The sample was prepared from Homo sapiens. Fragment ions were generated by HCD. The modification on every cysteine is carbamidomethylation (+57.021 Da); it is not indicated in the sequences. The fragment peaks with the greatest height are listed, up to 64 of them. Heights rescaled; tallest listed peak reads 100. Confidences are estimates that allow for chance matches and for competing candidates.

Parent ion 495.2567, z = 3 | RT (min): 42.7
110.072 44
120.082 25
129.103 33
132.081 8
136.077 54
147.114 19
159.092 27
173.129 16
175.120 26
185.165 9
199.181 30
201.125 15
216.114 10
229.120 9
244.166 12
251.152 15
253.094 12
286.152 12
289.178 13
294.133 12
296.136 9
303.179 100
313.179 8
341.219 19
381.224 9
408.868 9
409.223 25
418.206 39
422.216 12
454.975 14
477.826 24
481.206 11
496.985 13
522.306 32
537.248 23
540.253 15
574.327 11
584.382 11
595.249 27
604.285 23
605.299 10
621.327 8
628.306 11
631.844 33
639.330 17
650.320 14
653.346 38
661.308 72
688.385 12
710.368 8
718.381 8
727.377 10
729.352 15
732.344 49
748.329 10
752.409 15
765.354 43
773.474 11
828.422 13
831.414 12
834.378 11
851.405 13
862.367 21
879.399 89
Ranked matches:
1. LSAHLMVAGWDQR [firm, 99%]
Error: +5.5 ppm
Share of listed intensity explained: 44%
Bonds covered: 10 of 12
Organism: Homo sapiens
Neutral mass: 1482.748 Da
Order not shown by the fragments: L1-S2, A3-H4
Peak labels: 110.072 is Imm-H | 159.092 is Imm-W | 173.129 is a2 | 175.120 is y1 | 201.125 is b2 | 244.166 is a3 | 251.152 is int HL | 286.152 is y2-17 | 294.133 is y4-17^2 | 296.136 is int SAH | 303.179 is y2 | 381.224 is a4 | 409.223 is b4 | 418.206 is y3 | 522.306 is b5 | 604.285 is y4 | 653.346 is b6 | 661.308 is y5 | 732.344 is y6 | 752.409 is b7 | 831.414 is y7